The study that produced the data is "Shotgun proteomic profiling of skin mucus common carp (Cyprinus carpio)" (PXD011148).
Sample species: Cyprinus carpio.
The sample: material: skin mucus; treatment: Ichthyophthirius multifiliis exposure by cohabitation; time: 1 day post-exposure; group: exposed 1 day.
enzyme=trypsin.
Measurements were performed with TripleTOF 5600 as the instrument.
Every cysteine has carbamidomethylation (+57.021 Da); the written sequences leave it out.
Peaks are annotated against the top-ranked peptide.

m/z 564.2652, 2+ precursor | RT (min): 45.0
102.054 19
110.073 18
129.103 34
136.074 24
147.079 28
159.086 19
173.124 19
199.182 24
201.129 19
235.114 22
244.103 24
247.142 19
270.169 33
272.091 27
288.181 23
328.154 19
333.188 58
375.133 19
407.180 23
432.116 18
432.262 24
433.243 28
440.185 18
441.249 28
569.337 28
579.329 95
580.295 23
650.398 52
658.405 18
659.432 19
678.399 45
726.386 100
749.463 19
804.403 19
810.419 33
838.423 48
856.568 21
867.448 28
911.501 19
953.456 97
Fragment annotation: 129.103 (y1-H2O), 147.079 (a2), 272.091 (b3-H2O), 333.188 (y2), 375.133 (int. DCV), 432.116 (b4-H2O), 432.262 (y3), 579.329 (y4), 678.399 (y5), 838.423 (y6), 953.456 (y7)
Possible identities:
  SSDCVFVWK (99%)
Formula: C51H74N12O15S
Precursor error: +3.6 ppm
Share of listed intensity explained: 39%
Bonds covered: 6 of 8
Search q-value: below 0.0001